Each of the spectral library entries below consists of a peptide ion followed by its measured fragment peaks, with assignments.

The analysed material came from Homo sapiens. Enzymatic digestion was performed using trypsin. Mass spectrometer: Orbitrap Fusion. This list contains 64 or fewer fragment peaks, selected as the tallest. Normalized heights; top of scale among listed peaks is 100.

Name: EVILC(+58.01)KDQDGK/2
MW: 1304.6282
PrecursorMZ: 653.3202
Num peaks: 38
119.082 9
126.813 8
129.102 30 y1-H2O
130.086 8 y1-NH3
135.188 6
136.076 8
147.113 16 y1
158.239 8
161.927 8
173.491 100
175.119 17
182.573 8
201.124 43 a2
204.135 18 y2
227.103 10
229.119 54 b2
259.589 9
260.197 10
267.619 10
296.197 10
342.203 21 b3
374.989 10
377.911 10
430.194 11 y4-NH3
480.746 11
482.726 21 y8^2
539.269 24 y9^2
562.254 21 y5
601.327 13
603.341 17
603.842 76
635.314 11
636.328 14
644.323 37 prec-H2O^2
690.346 16 y6
851.362 53 y7
964.456 37 y8
1077.523 19 y9
How sure: 99%

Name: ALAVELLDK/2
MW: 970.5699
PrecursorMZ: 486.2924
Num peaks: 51
110.711 1
114.173 1
120.081 4
129.102 6 y1-H2O
130.087 3 y1-NH3
134.671 1
136.076 2
143.118 11 int. AV-CO
147.113 7 y1
157.134 100 a2
171.113 11 int. AV
173.458 5
173.471 47
174.748 2
175.119 4
185.129 51 b2
199.180 3
201.124 2 int. VE-CO
211.147 2
211.838 2
215.140 2 int. EL-CO
226.119 3
229.119 5 int. VE
243.136 4 int. EL
244.131 2 y2-H2O
247.438 2
256.166 13 b3
262.141 16 y2
280.338 2
300.157 21 int. AVE
338.208 2 int. ELL-H2O
342.204 9 int. VEL
356.219 3 int. ELL
375.225 17 y3
385.244 4
413.241 16 int. LAVE
471.246 3 int. ELLD
482.488 2
482.606 2
482.706 3
482.781 3
488.312 16 y4
498.326 2
526.331 4
554.807 3
599.344 5 y5-H2O
617.355 25 y5
716.425 29 y6
778.864 2
787.462 82 y7
875.766 2
How sure: 99%

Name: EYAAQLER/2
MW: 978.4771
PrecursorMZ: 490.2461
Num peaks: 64
110.072 12
115.086 9 int. AA-CO
116.071 8
120.081 7
129.102 37
130.086 16
136.076 39 Y immonium
143.082 9 int. AA
144.066 4
147.113 24
158.093 7 y1-NH3
159.092 7
171.114 5
175.119 47 y1
181.097 5
187.109 5
189.088 7
197.129 9
200.104 8 int. AQ
201.125 4
202.087 7
207.115 4
215.140 6
240.136 4
244.166 11
246.156 4
247.109 45
262.151 9
264.152 7 y4-H2O^2
265.120 56 a2
271.142 6 int. AAQ
275.104 16 b2-H2O
292.150 4
293.114 11 b2
304.163 22 y2
313.189 4 int. AQL
318.146 16
333.194 6
341.220 10
346.142 36 b3-H2O
400.225 4 y3-NH3
417.181 12 b4-H2O
417.248 53 y3
473.243 4
481.260 4
481.348 5
481.426 5
516.323 4
527.301 7 y4-H2O
528.283 22 y4-NH3
545.309 58 y4
562.274 5
573.306 4
581.308 12
616.346 79 y5
622.319 5
670.362 5 y6-NH3
671.367 5
687.384 100 y6
725.322 5
732.379 4
733.376 10
804.454 9
832.446 5 y7-H2O
How sure: 99%

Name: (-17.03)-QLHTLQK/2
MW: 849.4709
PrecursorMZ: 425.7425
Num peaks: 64
110.071 65 H immonium
120.081 20
129.066 7
129.102 100 y1-H2O
130.086 43 y1-NH3
136.076 51
142.086 6
147.113 52 y1
155.081 6
169.134 14
173.128 7
175.119 35
187.108 42
187.144 6 int. TL-CO
197.129 23 a2
215.140 7 int. TL
223.108 8
235.108 17
239.115 10 int. HT
239.151 6
240.135 19
257.162 12 y2-H2O
258.146 27 y2-NH3
272.173 16
274.664 7
275.171 15 y2
304.680 10 y5-H2O^2
313.686 18 y5^2
315.674 13
334.189 21 a3
362.184 51 b3
388.258 9 y3
395.169 6
416.739 13 prec-H2O^2
417.234 18 prec-NH3^2
419.206 15
434.220 24
435.231 12
437.252 7
445.222 50 b4-H2O
463.233 70 b4
480.257 13 int. HTLQ
481.252 6
488.250 6
489.306 27 y4
504.290 7
519.284 7
530.312 20
532.289 7
533.289 21
548.323 13 a5
550.338 18
558.308 32 b5-H2O
574.372 8
575.333 6
576.318 25 b5
589.304 11
590.318 16
593.344 12
626.366 7 y5
630.344 15
687.364 28
704.377 8 b6
705.371 9
How sure: 99%

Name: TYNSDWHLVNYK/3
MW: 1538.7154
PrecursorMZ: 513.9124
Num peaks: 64
110.072 10 H immonium
120.081 11
129.103 26 y1-H2O
130.066 3
130.087 11 y1-NH3
136.076 41 Y immonium
143.119 3
147.113 19 y1
159.078 3
159.092 10 W immonium
174.089 8 int. NS-CO
175.120 5
178.086 3
185.129 5
187.109 5
192.103 8
193.099 6
201.125 3
202.084 12 int. NS
237.125 100 a2
244.167 4
250.121 4
265.121 8 b2
270.148 4
275.209 4
278.114 6
310.179 11 y2
317.111 5 int. NSD
324.150 4 int. WH
341.223 7
387.223 12 y6^2
399.190 6
424.225 15 y3
462.232 3
471.751 5 y7-NH3^2
480.265 9 y7^2
505.804 4
517.325 3
523.293 14 y4
575.322 4
581.299 10 y9^2
586.791 4
621.296 5
627.333 5
629.310 3 y10-H2O^2
629.807 8 y10-NH3^2
630.306 9 y10-NH3^2 M+1
630.427 8
636.380 21 y5
638.319 14 y10^2
639.314 8
640.258 5
680.380 4
713.426 4
720.364 4
753.349 5
759.470 11
765.379 4
773.442 19 y6
814.385 6
827.457 7
852.414 6
959.523 5 y7
966.450 4
How sure: 99%